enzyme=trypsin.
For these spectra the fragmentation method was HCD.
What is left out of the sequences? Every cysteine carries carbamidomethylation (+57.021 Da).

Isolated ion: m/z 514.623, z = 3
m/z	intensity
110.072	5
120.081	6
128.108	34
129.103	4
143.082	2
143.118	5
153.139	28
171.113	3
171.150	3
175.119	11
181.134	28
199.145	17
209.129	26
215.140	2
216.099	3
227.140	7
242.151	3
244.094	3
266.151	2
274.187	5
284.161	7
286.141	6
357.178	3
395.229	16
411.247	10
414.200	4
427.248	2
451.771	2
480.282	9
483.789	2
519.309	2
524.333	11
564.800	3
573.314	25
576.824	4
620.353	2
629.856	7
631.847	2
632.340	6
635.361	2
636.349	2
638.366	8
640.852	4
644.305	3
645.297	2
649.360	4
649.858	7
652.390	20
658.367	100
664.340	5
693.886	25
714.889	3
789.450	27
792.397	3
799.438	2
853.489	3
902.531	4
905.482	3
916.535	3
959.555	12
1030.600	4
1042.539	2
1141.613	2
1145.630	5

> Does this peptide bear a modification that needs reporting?
Yes, it has acetylation on the N-terminus.

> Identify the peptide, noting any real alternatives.
(ac)-LAGLDAGLHQLHVR 99%

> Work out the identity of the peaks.
175.119 = y1 | 274.187 = y2 | 411.247 = y3 | 524.333 = y4 | 652.390 = y5 | 789.450 = y6 | 395.229 = y6(2+) | 902.531 = y7 | 451.771 = y7(2+) | 959.555 = y8 | 480.282 = y8(2+) | 1030.600 = y9 | 1145.630 = y10 | 573.314 = y10(2+) | 629.856 = y11(2+) | 658.367 = y12(2+) | 693.886 = y13(2+) | 227.140 = b2 | 284.161 = b3 | 635.361 = y5-17 | 564.800 = y10-17(2+) | 649.360 = y12-18(2+) | 649.858 = y12-17(2+) | 209.129 = b2-18 | 266.151 = b3-18 | 128.108 = a1 | 199.145 = a2 | 143.118 = int. GL-28 | 171.113 = int. GL | 242.151 = int. QL | 244.094 = int. DAG | 286.141 = int. GLD | 357.178 = int. AGLD | 110.072 = imm H

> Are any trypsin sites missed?
None were missed.

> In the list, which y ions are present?
y1, y2, y3, y4, y5, y6, y7, y8, y9, y10, y11, y12 and y13.